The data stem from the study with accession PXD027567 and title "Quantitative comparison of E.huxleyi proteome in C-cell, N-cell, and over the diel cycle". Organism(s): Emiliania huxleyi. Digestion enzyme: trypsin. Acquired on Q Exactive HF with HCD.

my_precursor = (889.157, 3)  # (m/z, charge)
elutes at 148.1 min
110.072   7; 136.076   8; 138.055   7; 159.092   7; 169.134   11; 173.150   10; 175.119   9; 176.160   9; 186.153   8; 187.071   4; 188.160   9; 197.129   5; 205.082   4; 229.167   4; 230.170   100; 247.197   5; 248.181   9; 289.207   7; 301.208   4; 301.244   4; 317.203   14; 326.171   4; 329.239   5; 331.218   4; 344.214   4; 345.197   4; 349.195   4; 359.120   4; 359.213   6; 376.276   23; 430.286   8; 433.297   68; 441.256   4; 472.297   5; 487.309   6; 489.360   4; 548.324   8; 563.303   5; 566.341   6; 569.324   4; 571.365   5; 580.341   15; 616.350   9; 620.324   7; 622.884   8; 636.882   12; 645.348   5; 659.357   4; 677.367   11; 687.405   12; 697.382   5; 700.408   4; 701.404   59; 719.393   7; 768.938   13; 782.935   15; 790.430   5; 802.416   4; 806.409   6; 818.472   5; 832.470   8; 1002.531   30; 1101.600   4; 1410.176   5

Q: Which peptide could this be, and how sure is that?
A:
#1 (tmt)-SLGEGEK(tmt)IEYVPVEEDGK(tmt), confident

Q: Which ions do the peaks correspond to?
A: 376.276 [y1]; 433.297 [y2]; 548.324 [y3]; 677.367 [y4]; 806.409 [y5]; 1002.531 [y7]; 1101.600 [y8]; 317.203 [b1]; 430.286 [b2]; 487.309 [b3]; 616.350 [b4]; 802.416 [b6]; 580.341 [b7++]; 636.882 [b8++]; 701.404 [b9++]; 782.935 [b10++]; 832.470 [b11++]; 659.357 [y4-H2O]; 289.207 [a1]; 169.134 [internal-VP-CO]; 187.071 [internal-GE]; 197.129 [internal-VP]; 326.171 [internal-PVE]; 136.076 [imm. Y]; 230.170 [intact tag]